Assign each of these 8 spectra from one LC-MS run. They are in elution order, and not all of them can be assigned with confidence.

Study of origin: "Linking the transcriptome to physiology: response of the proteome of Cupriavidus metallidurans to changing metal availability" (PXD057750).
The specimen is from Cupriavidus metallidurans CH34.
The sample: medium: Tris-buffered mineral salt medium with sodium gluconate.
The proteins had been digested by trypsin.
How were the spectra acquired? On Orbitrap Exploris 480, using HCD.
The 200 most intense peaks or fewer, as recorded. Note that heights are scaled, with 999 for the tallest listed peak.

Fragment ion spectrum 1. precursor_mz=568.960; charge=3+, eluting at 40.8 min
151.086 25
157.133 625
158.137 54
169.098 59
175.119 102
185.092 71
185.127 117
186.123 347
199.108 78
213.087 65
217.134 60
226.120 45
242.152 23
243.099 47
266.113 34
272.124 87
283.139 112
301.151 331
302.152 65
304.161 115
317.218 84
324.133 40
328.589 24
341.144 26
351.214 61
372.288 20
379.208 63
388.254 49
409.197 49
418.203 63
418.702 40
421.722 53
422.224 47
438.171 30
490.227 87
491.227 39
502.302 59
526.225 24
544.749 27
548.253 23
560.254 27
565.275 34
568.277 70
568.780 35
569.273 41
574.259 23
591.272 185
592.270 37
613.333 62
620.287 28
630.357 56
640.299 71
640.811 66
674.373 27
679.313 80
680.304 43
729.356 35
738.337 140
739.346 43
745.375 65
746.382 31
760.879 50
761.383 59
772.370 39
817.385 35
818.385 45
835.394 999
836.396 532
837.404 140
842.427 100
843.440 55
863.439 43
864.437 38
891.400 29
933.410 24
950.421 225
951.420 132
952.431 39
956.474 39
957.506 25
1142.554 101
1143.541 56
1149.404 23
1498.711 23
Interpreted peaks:
* 317.218 = y3 +GIK
* 388.254 = y4 +A
* 502.302 = y5 +N
* 630.357 = y6 +Q
* 745.375 = y7 +D
* 842.427 = y8 +P
* 421.722 = y8++
* 956.474 = y9 +N
* 1142.554 = y11 +GE
* 640.299 = y12++ +H
* 760.879 = y15++ +AGL
* 185.127 = b2 +AI
* 863.439 = b9
* 613.333 = y6-NH3
* 157.133 = a2
* 242.152 = IAG internal
* 324.133 = HGE internal
* 341.144 = ENP internal
* 379.208 = AGLH internal
* 438.171 = HGEN internal
* 526.225 = PDQNA internal
* 158.137 = a2 13C
* 422.224 = y8++ 13C
* 746.382 = y7 13C
* 761.383 = y15++ 13C
* 864.437 = b9 13C
Likeliest peptide: AIAGLHGENPDQNAGIK
Probability: 99%

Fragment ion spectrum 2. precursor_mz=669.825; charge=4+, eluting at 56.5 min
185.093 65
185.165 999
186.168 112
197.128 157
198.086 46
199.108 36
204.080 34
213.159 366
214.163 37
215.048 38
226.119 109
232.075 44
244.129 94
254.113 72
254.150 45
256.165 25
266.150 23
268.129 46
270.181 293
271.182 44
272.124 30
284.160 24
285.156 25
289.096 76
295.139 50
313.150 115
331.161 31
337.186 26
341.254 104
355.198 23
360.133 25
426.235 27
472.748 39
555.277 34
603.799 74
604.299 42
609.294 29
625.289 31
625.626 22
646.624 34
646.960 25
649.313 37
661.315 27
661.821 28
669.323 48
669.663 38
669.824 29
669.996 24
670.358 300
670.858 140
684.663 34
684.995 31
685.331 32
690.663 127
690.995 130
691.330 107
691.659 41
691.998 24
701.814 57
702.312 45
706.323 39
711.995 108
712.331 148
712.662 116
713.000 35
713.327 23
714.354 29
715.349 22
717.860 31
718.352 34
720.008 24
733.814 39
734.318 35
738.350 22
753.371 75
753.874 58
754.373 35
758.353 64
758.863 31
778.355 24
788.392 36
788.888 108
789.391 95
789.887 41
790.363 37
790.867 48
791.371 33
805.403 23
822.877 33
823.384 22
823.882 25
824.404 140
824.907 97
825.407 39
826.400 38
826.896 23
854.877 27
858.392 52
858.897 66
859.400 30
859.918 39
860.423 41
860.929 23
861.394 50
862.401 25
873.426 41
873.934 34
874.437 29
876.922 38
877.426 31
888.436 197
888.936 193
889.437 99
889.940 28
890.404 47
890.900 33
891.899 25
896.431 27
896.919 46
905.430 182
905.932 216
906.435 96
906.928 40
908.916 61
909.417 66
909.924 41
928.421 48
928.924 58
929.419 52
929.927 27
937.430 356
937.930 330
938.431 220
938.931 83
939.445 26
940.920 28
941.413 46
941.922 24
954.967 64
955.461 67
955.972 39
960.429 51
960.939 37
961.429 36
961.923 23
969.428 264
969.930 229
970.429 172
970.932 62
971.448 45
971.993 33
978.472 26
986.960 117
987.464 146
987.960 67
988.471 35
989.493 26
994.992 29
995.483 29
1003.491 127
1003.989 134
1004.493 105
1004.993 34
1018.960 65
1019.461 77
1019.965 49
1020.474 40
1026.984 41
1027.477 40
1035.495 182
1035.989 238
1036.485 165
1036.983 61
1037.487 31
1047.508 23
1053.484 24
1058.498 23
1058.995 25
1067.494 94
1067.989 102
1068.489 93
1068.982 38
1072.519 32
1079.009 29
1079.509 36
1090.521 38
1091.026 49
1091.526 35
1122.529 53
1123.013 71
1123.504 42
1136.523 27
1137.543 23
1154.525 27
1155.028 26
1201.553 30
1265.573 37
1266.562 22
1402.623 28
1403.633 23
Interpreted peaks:
* 649.313 = y5
* 778.355 = y6 +E
* 733.814 = y11++
* 790.363 = y12++ +L
* 854.877 = y13++ +E
* 890.404 = y14++ +A
* 940.920 = y15++ +T
* 969.428 = y16++ +G
* 646.624 = y16+++
* 1018.960 = y17++ +V
* 1067.494 = y18++ +P
* 711.995 = y18+++
* 1154.525 = y20++ +SS
* 213.159 = b2 +LV
* 270.181 = b3 +G
* 714.354 = y6-CH4SO
* 1136.523 = y9-CH4SO
* 1402.623 = y11-CH4SO
* 701.814 = y11-CH4SO++
* 758.353 = y12-CH4SO++
* 822.877 = y13-CH4SO++
* 858.392 = y14-CH4SO++
* 908.916 = y15-CH4SO++
* 937.430 = y16-CH4SO++
* 960.429 = y16-H2O++
* 986.960 = y17-CH4SO++
* 1035.495 = y18-CH4SO++
* 1058.498 = y18-H2O++
* 1122.529 = y20-CH4SO++
* 185.165 = a2
* 669.824 = prec++++
* 226.119 = GVS-H2O internal
* 244.129 = GVS internal
* 254.113 = SSP-H2O internal
* 254.150 = PVG internal
* 256.165 = VGV internal
* 266.150 = SPV-H2O internal
* 272.124 = SSP internal
* 284.160 = SPV internal
* 331.161 = GVSS internal
* 355.198 = PVGT internal
* 426.235 = PVGTA internal
* 555.277 = PVGTAE internal
* 186.168 = a2 13C
* 214.163 = b2 13C
* 271.182 = b3 13C
* 646.960 = y16+++ 13C
* 702.312 = y11-CH4SO++ 13C
* 712.331 = y18+++ 13C
* 712.662 = y18+++ 13C2
* 713.000 = y18+++ 13C3
* 734.318 = y11++ 13C
* 790.867 = y12++ 13C
* 791.371 = y12++ 13C2
* 823.384 = y13-CH4SO++ 13C
* 823.882 = y13-CH4SO++ 13C2
* 858.897 = y14-CH4SO++ 13C
* 859.400 = y14-CH4SO++ 13C2
* 890.900 = y14++ 13C
* 909.417 = y15-CH4SO++ 13C
* 909.924 = y15-CH4SO++ 13C2
* 937.930 = y16-CH4SO++ 13C
* 938.431 = y16-CH4SO++ 13C2
* 938.931 = y16-CH4SO++ 13C3
* 960.939 = y16-H2O++ 13C
* 969.930 = y16++ 13C
* 970.429 = y16++ 13C2
* 970.932 = y16++ 13C3
* 987.464 = y17-CH4SO++ 13C
* 987.960 = y17-CH4SO++ 13C2
* 1019.461 = y17++ 13C
* 1019.965 = y17++ 13C2
* 1020.474 = y17++ 13C3
* 1035.989 = y18-CH4SO++ 13C
* 1036.485 = y18-CH4SO++ 13C2
* 1036.983 = y18-CH4SO++ 13C3
* 1058.995 = y18-H2O++ 13C
* 1067.989 = y18++ 13C
* 1068.489 = y18++ 13C2
* 1068.982 = y18++ 13C3
* 1155.028 = y20++ 13C
* 1403.633 = y11-CH4SO 13C
Likeliest peptide: LVGVSSPVGTAELHEMKM(+31.99)ENNVM(+15.99)R
Probability: 60%
Other candidates: LVGVSSPVGTAELHEM(+31.99)KMENNVM(+15.99)R 25%
Localization is not certain.

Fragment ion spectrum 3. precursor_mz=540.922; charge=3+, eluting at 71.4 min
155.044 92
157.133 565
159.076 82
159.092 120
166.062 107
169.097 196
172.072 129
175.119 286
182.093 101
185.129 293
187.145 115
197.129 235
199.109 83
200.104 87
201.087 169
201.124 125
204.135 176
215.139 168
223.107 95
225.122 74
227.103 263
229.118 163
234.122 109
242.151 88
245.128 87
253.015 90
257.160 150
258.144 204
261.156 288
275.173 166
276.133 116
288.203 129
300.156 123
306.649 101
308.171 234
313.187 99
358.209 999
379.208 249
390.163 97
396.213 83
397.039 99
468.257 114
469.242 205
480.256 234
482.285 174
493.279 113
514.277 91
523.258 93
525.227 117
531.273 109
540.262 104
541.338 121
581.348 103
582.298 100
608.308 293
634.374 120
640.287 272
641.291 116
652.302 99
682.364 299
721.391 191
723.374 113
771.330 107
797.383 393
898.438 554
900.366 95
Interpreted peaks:
* 275.173 = y2 +QK
* 493.279 = y4 +AF
* 608.308 = y5 +D
* 721.391 = y6 +L
* 308.171 = b2 +(+57.02)-IH
* 379.208 = b3 +A
* 480.256 = b4 +T
* 640.287 = b5 +C(+57.02)
* 771.330 = b6 +M
* 900.366 = b7 +E
* 257.160 = y2-H2O
* 258.144 = y2-NH3
* 641.291 = b5 13C
Likeliest peptide: (+57.02)-IHATC(+57.02)MELDAFQK
Probability: 50%
Other candidates: IH(+57.02)ATC(+57.02)MELDAFQK 20%
Localization is not certain.

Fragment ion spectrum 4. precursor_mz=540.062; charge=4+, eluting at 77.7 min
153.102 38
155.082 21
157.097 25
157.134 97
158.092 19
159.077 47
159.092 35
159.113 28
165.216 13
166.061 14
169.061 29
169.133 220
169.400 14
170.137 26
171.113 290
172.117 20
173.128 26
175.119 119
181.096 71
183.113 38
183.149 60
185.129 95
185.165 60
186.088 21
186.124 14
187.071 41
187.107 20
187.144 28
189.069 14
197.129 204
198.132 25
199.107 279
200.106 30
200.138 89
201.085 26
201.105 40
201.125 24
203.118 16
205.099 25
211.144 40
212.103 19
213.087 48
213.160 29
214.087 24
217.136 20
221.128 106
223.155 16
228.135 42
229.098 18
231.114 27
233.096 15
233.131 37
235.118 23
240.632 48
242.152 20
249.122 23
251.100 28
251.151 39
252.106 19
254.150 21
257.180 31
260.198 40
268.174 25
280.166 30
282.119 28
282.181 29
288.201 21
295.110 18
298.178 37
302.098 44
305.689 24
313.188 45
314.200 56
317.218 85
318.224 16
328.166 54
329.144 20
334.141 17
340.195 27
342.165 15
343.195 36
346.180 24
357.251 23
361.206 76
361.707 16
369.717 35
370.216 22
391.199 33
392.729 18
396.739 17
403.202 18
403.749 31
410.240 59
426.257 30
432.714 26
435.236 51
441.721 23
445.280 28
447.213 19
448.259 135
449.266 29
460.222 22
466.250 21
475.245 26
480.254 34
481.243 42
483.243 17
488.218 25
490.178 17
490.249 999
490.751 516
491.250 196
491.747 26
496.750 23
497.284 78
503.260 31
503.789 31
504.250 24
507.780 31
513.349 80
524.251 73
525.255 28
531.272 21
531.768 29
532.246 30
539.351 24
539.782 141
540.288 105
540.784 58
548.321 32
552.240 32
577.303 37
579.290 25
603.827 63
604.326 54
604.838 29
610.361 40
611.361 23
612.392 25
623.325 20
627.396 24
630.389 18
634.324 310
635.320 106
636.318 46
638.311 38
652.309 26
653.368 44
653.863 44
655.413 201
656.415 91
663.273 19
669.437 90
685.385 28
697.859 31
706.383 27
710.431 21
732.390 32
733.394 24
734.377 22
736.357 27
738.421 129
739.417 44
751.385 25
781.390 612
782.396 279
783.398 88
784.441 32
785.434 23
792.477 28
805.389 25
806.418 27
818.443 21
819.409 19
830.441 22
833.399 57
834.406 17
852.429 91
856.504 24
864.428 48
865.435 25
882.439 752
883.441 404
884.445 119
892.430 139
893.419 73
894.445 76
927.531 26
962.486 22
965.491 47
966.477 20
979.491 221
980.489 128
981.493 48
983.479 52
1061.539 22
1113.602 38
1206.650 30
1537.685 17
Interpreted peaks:
* 445.280 = y4
* 655.413 = y6 +PL
* 792.477 = y7 +H
* 396.739 = y7++
* 1206.650 = y11
* 603.827 = y11++
* 653.368 = y12++ +V
* 497.284 = b4
* 610.361 = b5 +I
* 305.689 = b5++
* 738.421 = b6 +Q
* 369.717 = b6++
* 426.257 = b7++ +I
* 268.174 = b2-NH3
* 480.254 = b4-NH3
* 240.632 = b4-NH3++
* 361.206 = b6-NH3++
* 710.431 = a6
* 361.707 = b6-NH3++ 13C
* 370.216 = b6++ 13C
* 604.326 = y11++ 13C
* 611.361 = b5 13C
* 653.863 = y12++ 13C
* 656.415 = y6 13C
Likeliest peptide: KRPDIQIVGEDLHPLAQVK isolated at M+1
Probability: 70%

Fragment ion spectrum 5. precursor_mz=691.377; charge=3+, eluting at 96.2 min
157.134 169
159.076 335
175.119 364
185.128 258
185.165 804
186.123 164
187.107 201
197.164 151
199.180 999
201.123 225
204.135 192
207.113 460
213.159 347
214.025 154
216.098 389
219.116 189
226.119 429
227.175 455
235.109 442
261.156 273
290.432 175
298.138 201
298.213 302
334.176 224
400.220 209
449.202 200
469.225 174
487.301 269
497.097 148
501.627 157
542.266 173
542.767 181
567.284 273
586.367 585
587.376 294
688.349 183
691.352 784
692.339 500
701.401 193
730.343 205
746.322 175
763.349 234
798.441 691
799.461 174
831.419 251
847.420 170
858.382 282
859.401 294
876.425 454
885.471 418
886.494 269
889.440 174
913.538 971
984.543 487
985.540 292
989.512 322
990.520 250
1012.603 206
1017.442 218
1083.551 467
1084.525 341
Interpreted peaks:
* 175.119 = y1 +R
* 487.301 = y5
* 586.367 = y6 +V
* 701.401 = y7 +D
* 798.441 = y8 +P
* 885.471 = y9 +S
* 984.543 = y10 +V
* 763.349 = b6
* 876.425 = b7 +L
* 989.512 = b8 +L
* 298.138 = b2-NH3
* 746.322 = b6-NH3
* 859.401 = b7-NH3
* 587.376 = y6 13C
* 985.540 = y10 13C
* 990.520 = b8 13C
Likeliest peptide: EK(+57.02)NYGNLLVVSPDVGGVVR
Probability: 55%
Other candidates: (+57.02)-EKNYGNLLVVSPDVGGVVR 15%
Localization is not certain.

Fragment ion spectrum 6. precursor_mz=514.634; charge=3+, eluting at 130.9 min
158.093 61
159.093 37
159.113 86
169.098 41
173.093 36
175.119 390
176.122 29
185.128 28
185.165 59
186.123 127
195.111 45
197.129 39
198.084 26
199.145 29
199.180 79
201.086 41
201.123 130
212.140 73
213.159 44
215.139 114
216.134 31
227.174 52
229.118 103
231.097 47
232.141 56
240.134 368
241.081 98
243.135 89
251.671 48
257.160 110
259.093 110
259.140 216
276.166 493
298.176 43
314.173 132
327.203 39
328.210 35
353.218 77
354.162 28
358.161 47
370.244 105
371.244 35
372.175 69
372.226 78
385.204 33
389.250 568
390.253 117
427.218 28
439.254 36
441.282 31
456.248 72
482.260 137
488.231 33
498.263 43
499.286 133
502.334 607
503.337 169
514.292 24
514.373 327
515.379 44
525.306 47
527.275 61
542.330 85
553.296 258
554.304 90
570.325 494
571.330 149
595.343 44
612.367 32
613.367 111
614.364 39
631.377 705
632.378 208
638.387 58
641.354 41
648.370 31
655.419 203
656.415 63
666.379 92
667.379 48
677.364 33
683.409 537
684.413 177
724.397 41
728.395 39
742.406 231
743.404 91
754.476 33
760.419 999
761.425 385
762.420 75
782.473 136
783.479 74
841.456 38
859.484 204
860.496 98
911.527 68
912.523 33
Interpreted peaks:
* 175.119 = y1 +R
* 276.166 = y2 +T
* 389.250 = y3 +I
* 502.334 = y4 +L
* 251.671 = y4++
* 631.377 = y5 +E
* 760.419 = y6 +E
* 859.484 = y7 +V
* 257.160 = b2 +(+57.02)-AK
* 370.244 = b3 +L
* 499.286 = b4 +E
* 570.325 = b5 +A
* 683.409 = b6 +L
* 782.473 = b7 +V
* 158.093 = y1-NH3
* 259.140 = y2-NH3
* 372.226 = y3-NH3
* 186.123 = y3-H2O++
* 613.367 = y5-H2O
* 742.406 = y6-H2O
* 240.134 = b2-NH3
* 353.218 = b3-NH3
* 482.260 = b4-NH3
* 553.296 = b5-NH3
* 666.379 = b6-NH3
* 542.330 = a5
* 754.476 = a7
* 173.093 = EA-CO internal
* 185.128 = AL internal
* 185.165 = LV-CO internal
* 197.129 = IT-H2O internal
* 199.180 = LI-CO internal
* 201.086 = EA internal
* 201.123 = VE-CO internal
* 213.159 = LV internal
* 215.139 = IT internal
* 227.174 = LI internal
* 229.118 = VE internal
* 231.097 = EE-CO internal
* 241.081 = EE-H2O internal
* 243.135 = LE internal
* 259.093 = EE internal
* 314.173 = LEA internal
* 358.161 = VEE internal
* 372.175 = EEL internal
* 176.122 = y1 13C
* 371.244 = b3 13C
* 390.253 = y3 13C
* 503.337 = y4 13C
* 554.304 = b5-NH3 13C
* 571.330 = b5 13C
* 632.378 = y5 13C
* 667.379 = b6-NH3 13C
* 684.413 = b6 13C
* 743.404 = y6-H2O 13C
* 761.425 = y6 13C
* 783.479 = b7 13C
Likeliest peptide: (+57.02)-AKLEALVEELITR
Probability: 55%
Other candidates: AK(+57.02)LEALVEELITR 20%
Localization is not certain.

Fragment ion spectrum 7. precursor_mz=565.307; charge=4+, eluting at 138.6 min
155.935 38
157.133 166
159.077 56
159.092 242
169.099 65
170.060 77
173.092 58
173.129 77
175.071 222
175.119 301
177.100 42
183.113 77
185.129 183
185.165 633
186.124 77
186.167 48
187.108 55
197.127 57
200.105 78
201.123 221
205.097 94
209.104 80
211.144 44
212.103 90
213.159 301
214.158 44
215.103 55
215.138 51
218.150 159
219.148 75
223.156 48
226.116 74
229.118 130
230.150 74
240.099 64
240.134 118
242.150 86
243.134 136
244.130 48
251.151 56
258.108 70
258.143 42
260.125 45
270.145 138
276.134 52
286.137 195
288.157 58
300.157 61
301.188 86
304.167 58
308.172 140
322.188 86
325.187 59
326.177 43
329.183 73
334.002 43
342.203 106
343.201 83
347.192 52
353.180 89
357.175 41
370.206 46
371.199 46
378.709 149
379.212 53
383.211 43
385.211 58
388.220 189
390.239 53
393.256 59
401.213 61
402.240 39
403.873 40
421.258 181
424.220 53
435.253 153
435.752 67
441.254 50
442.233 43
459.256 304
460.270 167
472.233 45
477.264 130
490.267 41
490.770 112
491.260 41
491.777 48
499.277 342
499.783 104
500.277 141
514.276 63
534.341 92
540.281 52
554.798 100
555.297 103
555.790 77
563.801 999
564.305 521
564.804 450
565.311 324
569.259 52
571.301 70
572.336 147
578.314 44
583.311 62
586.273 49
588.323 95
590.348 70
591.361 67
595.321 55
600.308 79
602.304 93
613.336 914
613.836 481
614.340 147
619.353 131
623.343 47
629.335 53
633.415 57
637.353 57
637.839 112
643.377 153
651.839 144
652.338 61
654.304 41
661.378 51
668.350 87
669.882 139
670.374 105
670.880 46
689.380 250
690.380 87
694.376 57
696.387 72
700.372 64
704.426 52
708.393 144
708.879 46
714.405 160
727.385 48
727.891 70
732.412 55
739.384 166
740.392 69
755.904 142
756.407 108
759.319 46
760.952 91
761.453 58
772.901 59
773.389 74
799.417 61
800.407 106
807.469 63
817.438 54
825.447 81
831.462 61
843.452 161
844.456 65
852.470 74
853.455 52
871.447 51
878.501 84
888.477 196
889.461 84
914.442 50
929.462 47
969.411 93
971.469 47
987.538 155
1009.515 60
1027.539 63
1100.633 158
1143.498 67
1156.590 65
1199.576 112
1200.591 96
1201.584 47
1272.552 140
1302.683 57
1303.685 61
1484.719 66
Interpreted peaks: no assignments
Likeliest peptide: none found

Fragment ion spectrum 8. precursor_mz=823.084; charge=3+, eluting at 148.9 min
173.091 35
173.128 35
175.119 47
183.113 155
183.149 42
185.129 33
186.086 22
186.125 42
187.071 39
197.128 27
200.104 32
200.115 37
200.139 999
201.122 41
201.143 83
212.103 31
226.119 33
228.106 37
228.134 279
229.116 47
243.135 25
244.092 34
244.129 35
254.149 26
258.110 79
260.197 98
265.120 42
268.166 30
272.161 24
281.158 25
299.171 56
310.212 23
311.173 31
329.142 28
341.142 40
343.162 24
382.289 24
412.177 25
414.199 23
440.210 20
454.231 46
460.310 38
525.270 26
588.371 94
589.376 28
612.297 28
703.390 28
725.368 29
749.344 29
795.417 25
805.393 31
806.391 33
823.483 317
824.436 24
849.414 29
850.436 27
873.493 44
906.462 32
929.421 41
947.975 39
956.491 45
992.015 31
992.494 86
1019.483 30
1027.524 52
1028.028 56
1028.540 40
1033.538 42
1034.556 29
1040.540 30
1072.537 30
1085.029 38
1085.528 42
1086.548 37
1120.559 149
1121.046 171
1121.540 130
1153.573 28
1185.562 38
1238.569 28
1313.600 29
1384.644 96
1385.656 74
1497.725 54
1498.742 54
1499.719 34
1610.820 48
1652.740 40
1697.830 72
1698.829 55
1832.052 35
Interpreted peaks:
* 260.197 = y2 +LK
* 460.310 = y4 +SL
* 588.371 = y6 +GA
* 703.390 = y7 +D
* 873.493 = y9 +GL
* 1033.538 = y10 +C(+57.02)
* 1313.600 = y12 +E(+21.98)E
* 1384.644 = y13 +A
* 1497.725 = y14 +I
* 1610.820 = y15 +L
* 1697.830 = y16 +S
* 849.414 = y16++
* 956.491 = y18++ +TL
* 992.015 = y19++ +A
* 1027.524 = y20++ +A
* 1085.029 = y21++ +D
* 1120.559 = y22++ +A
* 228.134 = b2 +NI
* 299.171 = b3 +A
* 414.199 = b4 +D
* 947.975 = y18-NH3++
* 281.158 = b3-H2O
* 200.139 = a2
* 173.091 = AT internal
* 173.128 = LS-CO internal
* 183.113 = LS-H2O internal
* 185.129 = IA internal
* 187.071 = AD internal
* 201.122 = LS internal
* 226.119 = AAT-H2O internal
* 229.116 = LD internal
* 244.092 = DGA internal
* 244.129 = AAT internal
* 254.149 = ASL-H2O internal
* 258.110 = ADA internal
* 272.161 = ASL internal
* 343.162 = GLDG internal
* 201.143 = a2 13C
* 589.376 = y6 13C
* 1028.028 = y20++ 13C
* 1085.528 = y21++ 13C
* 1385.656 = y13 13C
* 1698.829 = y16 13C
Likeliest peptide: NIADAATLSLIAEEC(+57.02)GLDGASLLK, carrying a sodium ion in place of a proton (+21.982 Da) at an undetermined site
Probability: 90%